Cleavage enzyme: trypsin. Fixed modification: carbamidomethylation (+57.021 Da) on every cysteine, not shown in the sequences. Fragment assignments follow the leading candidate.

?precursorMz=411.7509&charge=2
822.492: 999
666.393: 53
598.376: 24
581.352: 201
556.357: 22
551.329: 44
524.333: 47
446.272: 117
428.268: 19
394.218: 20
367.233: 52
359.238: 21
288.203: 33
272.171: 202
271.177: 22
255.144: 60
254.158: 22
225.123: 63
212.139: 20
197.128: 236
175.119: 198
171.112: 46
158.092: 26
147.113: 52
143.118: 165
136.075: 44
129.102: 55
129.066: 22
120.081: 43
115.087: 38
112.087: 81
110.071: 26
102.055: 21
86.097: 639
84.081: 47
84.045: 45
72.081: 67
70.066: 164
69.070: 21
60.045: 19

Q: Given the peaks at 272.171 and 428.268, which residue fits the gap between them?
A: The match is arginine (R): gap 156.097, residue mass 156.101.

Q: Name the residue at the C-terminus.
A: Arginine, written R.

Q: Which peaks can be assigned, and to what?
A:
y1+ +R 175.119
y2+ +P 272.171
y3+ +R 428.268
y5+ +GI 598.376
b2+ +(-17.03)-QL 225.123
b5+ +GIR 551.329
y1-NH3+ 158.092
y2-H2O+ 254.158
y2-NH3+ 255.144
y4-NH3+ 524.333
y5-NH3+ 581.352
a1+ 84.045
a2+ 197.128
p+ 822.492
internal-LG-CO 143.118
internal-LG 171.112
imm P 70.066
imm L/I 86.097
imm R-NH3 112.087

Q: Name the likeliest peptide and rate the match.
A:
1. (-17.03)-QLGIRPR | firm

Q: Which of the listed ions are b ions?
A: b2 and b5.